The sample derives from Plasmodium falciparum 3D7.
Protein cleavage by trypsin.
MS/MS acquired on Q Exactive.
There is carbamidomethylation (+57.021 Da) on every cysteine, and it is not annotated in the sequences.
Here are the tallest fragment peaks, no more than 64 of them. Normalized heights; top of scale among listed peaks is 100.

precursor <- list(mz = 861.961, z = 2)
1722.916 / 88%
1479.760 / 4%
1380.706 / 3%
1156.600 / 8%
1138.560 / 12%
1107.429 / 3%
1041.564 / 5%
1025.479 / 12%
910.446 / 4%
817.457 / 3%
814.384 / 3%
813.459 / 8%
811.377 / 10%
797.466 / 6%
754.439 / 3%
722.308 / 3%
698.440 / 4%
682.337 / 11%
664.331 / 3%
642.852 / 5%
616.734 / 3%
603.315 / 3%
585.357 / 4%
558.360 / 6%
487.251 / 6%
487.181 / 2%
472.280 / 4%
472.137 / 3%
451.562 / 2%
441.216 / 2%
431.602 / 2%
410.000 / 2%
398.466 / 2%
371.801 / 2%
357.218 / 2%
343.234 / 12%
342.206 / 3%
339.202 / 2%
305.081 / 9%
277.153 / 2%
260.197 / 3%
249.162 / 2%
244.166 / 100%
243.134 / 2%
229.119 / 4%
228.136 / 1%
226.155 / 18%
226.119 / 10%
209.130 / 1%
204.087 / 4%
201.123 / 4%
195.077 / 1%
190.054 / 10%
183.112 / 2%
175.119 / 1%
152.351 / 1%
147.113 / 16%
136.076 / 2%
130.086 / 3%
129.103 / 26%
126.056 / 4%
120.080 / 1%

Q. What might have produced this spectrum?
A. [Gln->pyro-Glu]-QVLDKDEVDILEVPK (confidence 0.99)

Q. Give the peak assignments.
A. y2+ = 244.17; parent+ = 1722.92; y1-H2O+ = 129.10; y2-H2O+ = 226.16; y1+ = 147.11; y3+ = 343.23; b10+ = 1138.56; b9+ = 1025.48; b6+ = 682.34; b7+ = 811.38; y7+ = 813.46; y10+ = 1156.60; y11++ = 642.85; y9+ = 1041.56; int LD = 229.12; y6+ = 698.44; int LD-CO = 201.12; y4+ = 472.28; y5+ = 585.36; b8+ = 910.45; b13+ = 1479.76; b6-H2O+ = 664.33; b12+ = 1380.71; y1-NH3+ = 130.09; a2+ = 183.11; int LE = 243.13

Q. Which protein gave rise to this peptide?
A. SWIB/MDM2 domain-containing protein (PF3D7_0518200, C0H4E7), residues 105 to 119.

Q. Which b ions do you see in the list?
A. b6, b7, b8, b9, b10, b12 and b13.

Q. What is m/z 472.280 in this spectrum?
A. The peak at m/z 472.280 is the ion y4+, which here means the last 4 residues (EVPK), charge 1+.